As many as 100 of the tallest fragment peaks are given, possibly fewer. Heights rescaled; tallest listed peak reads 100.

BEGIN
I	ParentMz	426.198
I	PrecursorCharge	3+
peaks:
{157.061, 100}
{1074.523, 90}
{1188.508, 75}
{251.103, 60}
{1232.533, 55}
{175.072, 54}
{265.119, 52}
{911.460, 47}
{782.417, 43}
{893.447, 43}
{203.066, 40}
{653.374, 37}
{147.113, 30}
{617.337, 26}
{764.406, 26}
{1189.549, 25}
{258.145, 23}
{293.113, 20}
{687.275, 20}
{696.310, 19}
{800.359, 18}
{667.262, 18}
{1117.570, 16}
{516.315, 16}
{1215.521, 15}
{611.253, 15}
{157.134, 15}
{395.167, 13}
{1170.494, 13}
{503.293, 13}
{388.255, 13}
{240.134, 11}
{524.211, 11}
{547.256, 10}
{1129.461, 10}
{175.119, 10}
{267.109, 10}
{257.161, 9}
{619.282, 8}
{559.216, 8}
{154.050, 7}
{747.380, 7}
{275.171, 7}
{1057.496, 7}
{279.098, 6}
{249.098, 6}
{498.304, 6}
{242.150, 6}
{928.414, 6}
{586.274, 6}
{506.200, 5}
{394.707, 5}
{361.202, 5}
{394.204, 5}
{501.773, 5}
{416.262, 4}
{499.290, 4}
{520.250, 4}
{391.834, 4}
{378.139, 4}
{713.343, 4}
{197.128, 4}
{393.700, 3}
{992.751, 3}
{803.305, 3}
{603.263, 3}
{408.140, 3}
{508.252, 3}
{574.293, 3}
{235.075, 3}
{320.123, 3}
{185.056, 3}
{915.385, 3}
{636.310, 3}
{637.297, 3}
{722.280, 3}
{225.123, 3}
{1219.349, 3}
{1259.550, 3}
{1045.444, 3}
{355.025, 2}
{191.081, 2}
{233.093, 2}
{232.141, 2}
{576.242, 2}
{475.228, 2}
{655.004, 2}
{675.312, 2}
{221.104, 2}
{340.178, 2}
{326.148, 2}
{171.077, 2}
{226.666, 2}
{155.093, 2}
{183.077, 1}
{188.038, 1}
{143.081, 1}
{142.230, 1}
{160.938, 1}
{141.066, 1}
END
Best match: SDYEEHQLQK (99%)
PTMs: none; Cleavages seen: 9 of 9; Protein: RNA demethylase ALKBH5 (Alkbh5, Q3TSG4); Position in protein: 70-79; Neutral mass: 1275.572 Da; Order not shown by the fragments: none
Ion assignments: 1074.523 -> y8 | 175.072 -> a2 | 911.460 -> y7 | 782.417 -> y6 | 893.447 -> y7-H2O | 203.066 -> b2 | 653.374 -> y5 | 147.113 -> y1 | 764.406 -> y6-H2O | 1189.549 -> y9 | 258.145 -> y2-NH3 | 516.315 -> y4 | 395.167 -> int(EHQ) | 388.255 -> y3 | 524.211 -> int(EEHQ) | 257.161 -> y2-H2O | 559.216 -> int(YEEH) | 275.171 -> y2 | 1057.496 -> y8-NH3 | 498.304 -> y4-H2O | 586.274 -> y9-H2O^2 | 499.290 -> y4-NH3 | 408.140 -> int(DYE) | 508.252 -> int(EHQL) | 185.056 -> b2-H2O

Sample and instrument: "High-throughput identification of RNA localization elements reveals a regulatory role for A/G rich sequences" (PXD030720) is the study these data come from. The sample derives from Mus musculus. Sample details: material: RNA pull-down eluate from differentiated neuronal cell lysate; extract: desthiobiotinylated RNA affinity purification. The proteins had been digested by trypsin. The instrument used was Q Exactive HF. Peaks come from MaxQuant's processed lists, in which most multiply charged fragments are given as 1+.